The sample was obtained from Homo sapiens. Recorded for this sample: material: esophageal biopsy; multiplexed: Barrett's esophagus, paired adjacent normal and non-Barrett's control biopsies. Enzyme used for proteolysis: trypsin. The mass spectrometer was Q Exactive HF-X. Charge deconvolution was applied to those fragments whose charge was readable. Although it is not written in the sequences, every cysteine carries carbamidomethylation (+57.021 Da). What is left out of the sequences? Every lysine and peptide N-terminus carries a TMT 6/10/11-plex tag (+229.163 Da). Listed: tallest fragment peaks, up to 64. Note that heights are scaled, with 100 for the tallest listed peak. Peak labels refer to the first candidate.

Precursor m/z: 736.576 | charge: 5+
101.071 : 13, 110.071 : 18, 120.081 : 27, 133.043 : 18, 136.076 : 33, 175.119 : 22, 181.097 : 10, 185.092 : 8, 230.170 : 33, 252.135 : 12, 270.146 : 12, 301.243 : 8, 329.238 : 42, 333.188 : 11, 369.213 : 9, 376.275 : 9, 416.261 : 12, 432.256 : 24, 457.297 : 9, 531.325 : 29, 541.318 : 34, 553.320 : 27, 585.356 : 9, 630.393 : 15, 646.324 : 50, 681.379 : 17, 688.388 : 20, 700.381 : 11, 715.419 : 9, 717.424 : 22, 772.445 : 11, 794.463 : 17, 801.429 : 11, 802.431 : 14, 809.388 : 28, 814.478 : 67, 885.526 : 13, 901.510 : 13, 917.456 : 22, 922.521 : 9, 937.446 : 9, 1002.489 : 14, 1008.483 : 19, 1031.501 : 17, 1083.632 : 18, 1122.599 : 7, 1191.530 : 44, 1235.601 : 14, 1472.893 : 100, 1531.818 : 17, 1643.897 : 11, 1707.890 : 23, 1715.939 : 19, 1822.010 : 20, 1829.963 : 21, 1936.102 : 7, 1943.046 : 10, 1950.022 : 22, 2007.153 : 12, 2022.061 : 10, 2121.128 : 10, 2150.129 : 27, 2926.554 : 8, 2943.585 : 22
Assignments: 814.478 -> y8; 1191.530 -> b8; 329.238 -> b1; 541.318 -> b3; 230.170 -> tag ion; 531.325 -> y5; 120.081 -> imm. F; 432.256 -> y4; 175.119 -> y1; 717.424 -> y7; 917.456 -> b6; 688.388 -> b4; 133.043 -> imm. C(cam); 1031.501 -> b7; 630.393 -> y6; 802.431 -> b5; 1235.601 -> y12; 901.510 -> y9; 270.146 -> int PTA; 252.135 -> int PTA-H2O; 333.188 -> y3; 715.419 -> int LEKD; 369.213 -> int PTAV; 301.243 -> a1
Peptide: VPDFNDNCPTAVLEKDAVCSSSPSVVVSAR
Estimated probability: 99%
Modifications: only the fixed ones
Elemental formula: C151[13C]8H258N40[15N]2O53S2
Monoisotopic mass: 3677.8435 Da
From protein: Desmoglein-3 (DSG3, P32926)
Protein positions: 485-514
Organism: Homo sapiens
Observed mass: 3677.844 Da